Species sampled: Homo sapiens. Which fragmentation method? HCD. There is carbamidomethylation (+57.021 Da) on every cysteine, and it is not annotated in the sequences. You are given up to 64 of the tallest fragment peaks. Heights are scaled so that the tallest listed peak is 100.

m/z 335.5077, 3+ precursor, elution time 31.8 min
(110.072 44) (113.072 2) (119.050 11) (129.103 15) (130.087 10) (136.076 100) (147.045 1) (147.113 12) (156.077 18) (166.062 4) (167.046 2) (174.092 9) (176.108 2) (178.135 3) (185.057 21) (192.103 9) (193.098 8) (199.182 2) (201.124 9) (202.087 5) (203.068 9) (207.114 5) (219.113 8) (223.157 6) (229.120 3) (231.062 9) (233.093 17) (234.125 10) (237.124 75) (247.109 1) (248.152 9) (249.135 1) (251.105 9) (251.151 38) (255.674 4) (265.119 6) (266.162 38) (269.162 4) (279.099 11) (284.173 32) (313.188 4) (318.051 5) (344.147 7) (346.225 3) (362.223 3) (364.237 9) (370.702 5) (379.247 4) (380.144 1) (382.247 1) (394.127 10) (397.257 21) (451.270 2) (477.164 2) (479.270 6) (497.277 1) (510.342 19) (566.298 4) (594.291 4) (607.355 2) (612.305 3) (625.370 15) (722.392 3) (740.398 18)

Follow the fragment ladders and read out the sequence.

The precursor m/z of 335.5077 at charge 3+ translates to a neutral mass of 1003.501 Da.

For the y series, read from the C-terminus and start from water plus a proton (19.018):
y1 147.113: +128.095 = K
y2 284.173: +137.060 = H
y3 397.257: +113.084 = L/I
y4 510.342: +113.085 = L/I
y5 625.370: +115.028 = D
y6 740.398: +115.028 = D
From the last y ion up to MH+: 264.11 = a gap that fits T + Y (order open)

We read the b series from the N-terminus, starting from a proton (1.007):
b2 265.119: +264.112 = a gap that fits T + Y (order open)
b3 380.144: +115.025 = D

Combined: {264.112}DDLLHK. These steps give only the mass of each gap. Any L could be I.

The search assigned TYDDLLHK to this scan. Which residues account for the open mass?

- TY: calculated 264.111, observed 264.112
The peptide's calculated mass is 1003.497 Da.

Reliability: firm, 99%
Fragment annotation: H immonium at 110.072, y1-H2O at 129.103, y1-NH3 at 130.087, Y immonium at 136.076, y1 at 147.113, int. DL-CO at 201.124, int. DD-CO at 203.068, int. LH-CO at 223.157, int. DL at 229.120, int. DD at 231.062, a2 at 237.124, b2-H2O at 247.109, int. YD-CO at 251.105, int. LH at 251.151, y4^2 at 255.674, b2 at 265.119, y2-H2O at 266.162, int. YD at 279.099, y2 at 284.173, y5^2 at 313.188, int. DDL at 344.147, int. LLH at 364.237, y6^2 at 370.702, y3-H2O at 379.247, b3 at 380.144, int. YDD at 394.127, y3 at 397.257, b4-H2O at 477.164, y4 at 510.342, y5-H2O at 607.355, y5 at 625.370, y6-H2O at 722.392, y6 at 740.398